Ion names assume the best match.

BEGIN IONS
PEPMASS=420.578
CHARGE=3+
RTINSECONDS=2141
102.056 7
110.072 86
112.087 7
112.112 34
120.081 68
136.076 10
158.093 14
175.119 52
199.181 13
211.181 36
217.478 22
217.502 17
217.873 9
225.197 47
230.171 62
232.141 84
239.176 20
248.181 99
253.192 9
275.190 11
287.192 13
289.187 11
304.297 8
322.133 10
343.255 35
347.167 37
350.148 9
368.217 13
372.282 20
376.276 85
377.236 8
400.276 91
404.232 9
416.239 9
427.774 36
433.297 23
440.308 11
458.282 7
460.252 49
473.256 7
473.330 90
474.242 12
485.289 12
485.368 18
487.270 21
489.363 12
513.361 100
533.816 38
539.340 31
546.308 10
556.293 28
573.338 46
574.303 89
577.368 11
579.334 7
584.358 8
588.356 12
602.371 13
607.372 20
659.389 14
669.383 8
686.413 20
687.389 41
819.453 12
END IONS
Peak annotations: y1 = 175.119, y2 = 232.141, y3 = 347.167, y4 = 460.252, y5 = 573.338, y6 = 686.413, b2 = 416.239, b3 = 487.270, b4 = 574.303, b5 = 687.389, y1-17 = 158.093, b4-18 = 556.293, b5-18 = 669.383, a4 = 546.308, a5 = 659.389, E immonium = 102.056, R-17 immonium = 112.087, cleaved tag = 230.171
Possible sequences:
- (tmt)-EGASILLDGR	very high
PTMs: a TMT 6/10/11-plex tag on the N-terminus
Formula: C51[13C]4H95N14[15N]O18
Monoisotopic mass: 1258.7084 Da
Share of listed intensity explained: 32%
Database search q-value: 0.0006
Protein: Methylmalonate-semialdehyde/malonate-semialdehyde dehydrogenase [acylating], mitochondrial (Aldh6a1, Q02253)
Location: 377-386
Organism: Rattus norvegicus

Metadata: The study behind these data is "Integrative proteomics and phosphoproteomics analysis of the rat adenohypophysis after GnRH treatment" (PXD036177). The sample is from Rattus norvegicus. Sample conditions: material: adenohypophysis; multiplexed conditions: negative control and GnRH (gonadorelin) treated. Proteins were cut into peptides with trypsin. The spectra come from Q Exactive HF, and fragmentation was by HCD.